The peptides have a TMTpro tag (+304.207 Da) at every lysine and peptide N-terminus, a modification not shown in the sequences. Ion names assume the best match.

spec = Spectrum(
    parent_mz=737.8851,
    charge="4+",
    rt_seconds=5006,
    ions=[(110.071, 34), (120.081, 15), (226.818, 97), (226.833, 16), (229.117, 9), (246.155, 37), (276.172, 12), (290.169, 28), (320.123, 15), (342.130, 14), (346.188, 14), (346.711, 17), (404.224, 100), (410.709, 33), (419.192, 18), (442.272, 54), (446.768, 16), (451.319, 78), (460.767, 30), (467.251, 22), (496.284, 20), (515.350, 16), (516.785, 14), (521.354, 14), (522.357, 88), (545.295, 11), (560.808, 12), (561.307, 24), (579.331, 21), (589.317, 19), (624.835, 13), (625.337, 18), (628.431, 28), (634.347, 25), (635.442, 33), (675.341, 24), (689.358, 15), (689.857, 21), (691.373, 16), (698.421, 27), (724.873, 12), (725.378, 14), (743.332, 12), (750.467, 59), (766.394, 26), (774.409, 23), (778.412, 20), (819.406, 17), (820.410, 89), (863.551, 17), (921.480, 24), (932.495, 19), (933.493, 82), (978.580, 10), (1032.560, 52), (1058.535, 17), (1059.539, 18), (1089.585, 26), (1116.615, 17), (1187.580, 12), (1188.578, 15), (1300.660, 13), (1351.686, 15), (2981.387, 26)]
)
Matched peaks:
m/z 110.071: Imm-H
m/z 120.081: Imm-F
m/z 246.155: y2
m/z 290.169: b2^2
m/z 346.711: b3^2
m/z 404.224: b4^2
m/z 442.272: b1
m/z 460.767: b5^2
m/z 467.251: y12^3
m/z 496.284: b6^2
m/z 560.808: b7^2
m/z 579.331: b2
m/z 589.317: b8^2
m/z 624.835: b9^2
m/z 625.337: b9^2 isotope
m/z 675.341: y6
m/z 689.358: b10^2
m/z 689.857: b10^2 isotope
m/z 724.873: b11^2
m/z 725.378: b11^2 isotope
m/z 766.394: b12-18^2
m/z 774.409: y7
m/z 921.480: y8
m/z 1058.535: y9
m/z 1059.539: y9 isotope
m/z 1187.580: y10
m/z 1188.578: y10 isotope
m/z 1300.660: y11
Sequence: HHLDLAEGAEATVIEHFVSLNDAR
Match confidence: very strong
Modifications: only the fixed ones | Mass error: +0.0 ppm | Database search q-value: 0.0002 | Stretches of unproven order: S19-D22, A23-R24

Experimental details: Protein digestion was performed with trypsin. Analysis was carried out on Orbitrap Fusion Lumos.